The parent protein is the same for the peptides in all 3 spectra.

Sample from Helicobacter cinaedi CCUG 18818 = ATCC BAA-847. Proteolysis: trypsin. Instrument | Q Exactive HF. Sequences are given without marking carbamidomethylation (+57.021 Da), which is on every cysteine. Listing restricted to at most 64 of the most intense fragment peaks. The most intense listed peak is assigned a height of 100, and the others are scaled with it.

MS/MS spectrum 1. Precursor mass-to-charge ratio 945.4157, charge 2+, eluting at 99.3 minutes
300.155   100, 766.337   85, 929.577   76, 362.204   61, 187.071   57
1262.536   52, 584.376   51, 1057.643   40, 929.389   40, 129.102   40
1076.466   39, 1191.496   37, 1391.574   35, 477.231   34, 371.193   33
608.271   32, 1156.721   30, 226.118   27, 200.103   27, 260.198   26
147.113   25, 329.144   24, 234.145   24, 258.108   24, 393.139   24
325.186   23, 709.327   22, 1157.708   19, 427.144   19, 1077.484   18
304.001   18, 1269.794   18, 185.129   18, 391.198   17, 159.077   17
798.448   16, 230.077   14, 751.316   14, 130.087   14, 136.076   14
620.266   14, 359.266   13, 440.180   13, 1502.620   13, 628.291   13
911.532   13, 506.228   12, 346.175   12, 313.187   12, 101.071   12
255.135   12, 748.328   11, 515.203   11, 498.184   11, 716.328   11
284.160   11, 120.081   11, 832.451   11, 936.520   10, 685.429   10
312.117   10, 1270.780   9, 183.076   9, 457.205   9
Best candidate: DALAQEADFYGTMDGASK
Estimated confidence: firm
Next best: none close
Fragment assignments: immonium Q = 101.071, immonium F = 120.081, y1-18 = 129.102, y1-17 = 130.087, immonium Y = 136.076, y1 = 147.113, a2 = 159.077, int. AL = 185.129, b2 = 187.071, int. AQ = 200.103, y2 = 234.145, int. QE = 258.108, b3 = 300.155, int. LAQ = 313.187, int. AQE = 329.144, y4 = 362.204, b4 = 371.193, y5 = 477.231, y6 = 608.271, b6 = 628.291, y8-18 = 748.328, y14-18^2 = 751.316, y8 = 766.337, y10 = 1076.466, y11 = 1191.496, y12 = 1262.536, y13 = 1391.574, y14-17 = 1502.620

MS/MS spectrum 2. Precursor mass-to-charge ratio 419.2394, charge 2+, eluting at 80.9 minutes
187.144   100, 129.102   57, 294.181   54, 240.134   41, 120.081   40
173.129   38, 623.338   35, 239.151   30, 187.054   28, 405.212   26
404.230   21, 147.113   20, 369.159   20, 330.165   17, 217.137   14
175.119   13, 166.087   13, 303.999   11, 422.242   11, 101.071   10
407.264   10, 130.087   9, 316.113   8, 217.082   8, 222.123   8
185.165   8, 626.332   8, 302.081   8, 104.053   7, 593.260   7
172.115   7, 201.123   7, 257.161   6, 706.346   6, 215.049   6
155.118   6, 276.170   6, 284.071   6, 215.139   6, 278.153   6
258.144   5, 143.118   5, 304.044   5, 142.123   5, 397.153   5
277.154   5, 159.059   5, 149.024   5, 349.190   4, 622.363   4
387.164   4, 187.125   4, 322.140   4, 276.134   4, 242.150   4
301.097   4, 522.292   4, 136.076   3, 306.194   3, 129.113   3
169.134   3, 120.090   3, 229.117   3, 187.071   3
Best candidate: TITDIFK
Estimated confidence: firm
Next best: none close
Fragment assignments: immonium F = 120.081, y1-18 = 129.102, y1-17 = 130.087, y1 = 147.113, a2 = 187.144, b2 = 215.139, y2-18 = 276.170, y2-17 = 277.154, y2 = 294.181, int. ITD = 330.165, y3 = 407.264, y4 = 522.292, y5 = 623.338

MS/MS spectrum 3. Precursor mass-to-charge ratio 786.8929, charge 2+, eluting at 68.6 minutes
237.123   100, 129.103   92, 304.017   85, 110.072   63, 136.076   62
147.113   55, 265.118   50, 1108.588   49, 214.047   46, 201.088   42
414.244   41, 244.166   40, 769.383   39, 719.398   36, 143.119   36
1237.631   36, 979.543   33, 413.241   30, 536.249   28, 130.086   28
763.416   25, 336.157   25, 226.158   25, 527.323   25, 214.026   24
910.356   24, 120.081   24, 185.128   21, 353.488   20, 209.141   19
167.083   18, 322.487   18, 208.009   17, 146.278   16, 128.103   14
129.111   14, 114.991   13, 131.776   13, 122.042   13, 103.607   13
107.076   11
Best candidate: TYAEEFITKDEVK
Estimated confidence: firm
Next best: none close
Fragment assignments: immonium F = 120.081, y1-18 = 129.103, y1-17 = 130.086, immonium Y = 136.076, y1 = 147.113, a2 = 237.123, b2 = 265.118, b3 = 336.157, y6 = 719.398, y8 = 979.543, y9 = 1108.588, y10 = 1237.631

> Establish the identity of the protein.
Flagellar biosynthesis protein FlhA (flhA, A0ABN0B812).

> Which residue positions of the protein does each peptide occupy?
DALAQEADFYGTMDGASK (189-206), TYAEEFITKDEVK (535-547), TITDIFK (621-627).

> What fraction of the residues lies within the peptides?
5% of the sequence (38 out of 734 residues).